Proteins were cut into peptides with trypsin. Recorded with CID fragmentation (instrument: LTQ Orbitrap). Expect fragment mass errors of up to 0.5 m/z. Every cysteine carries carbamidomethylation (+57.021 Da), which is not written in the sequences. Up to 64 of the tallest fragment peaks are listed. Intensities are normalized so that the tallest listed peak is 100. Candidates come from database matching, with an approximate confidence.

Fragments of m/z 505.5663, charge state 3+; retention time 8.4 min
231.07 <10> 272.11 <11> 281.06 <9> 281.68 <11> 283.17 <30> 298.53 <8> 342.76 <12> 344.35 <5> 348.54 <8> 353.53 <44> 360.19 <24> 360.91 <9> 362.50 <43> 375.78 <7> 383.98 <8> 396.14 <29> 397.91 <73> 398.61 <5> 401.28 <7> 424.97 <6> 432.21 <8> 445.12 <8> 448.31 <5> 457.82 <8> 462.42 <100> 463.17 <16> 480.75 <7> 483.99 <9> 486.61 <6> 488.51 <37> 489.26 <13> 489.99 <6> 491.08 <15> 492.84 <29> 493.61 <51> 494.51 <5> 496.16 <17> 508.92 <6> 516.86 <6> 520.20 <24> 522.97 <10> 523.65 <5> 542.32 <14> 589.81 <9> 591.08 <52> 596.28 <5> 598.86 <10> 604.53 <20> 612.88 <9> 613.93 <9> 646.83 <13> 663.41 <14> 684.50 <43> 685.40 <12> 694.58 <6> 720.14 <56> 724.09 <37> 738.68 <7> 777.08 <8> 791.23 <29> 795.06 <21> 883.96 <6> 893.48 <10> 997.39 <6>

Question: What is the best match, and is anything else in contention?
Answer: LTM(ox)M(ox)SQAEANSATK (prob. 0.99)

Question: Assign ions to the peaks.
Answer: y5 (520.20) | y6 (591.08) | y7 (720.14) | y7²⁺ (360.91) | y8 (791.23) | y8²⁺ (396.14) | b4 (508.92) | b6 (724.09) | b6²⁺ (362.50) | b7 (795.06) | b7²⁺ (397.91) | b8²⁺ (462.42) | b11²⁺ (598.86) | b13²⁺ (684.50) | b4-H2O (491.08) | b9-H2O²⁺ (489.26) | b11-H2O²⁺ (589.81)

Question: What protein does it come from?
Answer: Membrane protein insertase YidC (yidC, A0A2T5IIH7), residues 188 to 201.

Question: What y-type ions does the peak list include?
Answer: y5, y6, y7 and y8.

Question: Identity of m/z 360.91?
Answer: You are looking at y7²⁺ at m/z 360.91, which corresponds to the last 7 residues (EANSATK), charge 2+.

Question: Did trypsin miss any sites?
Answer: None.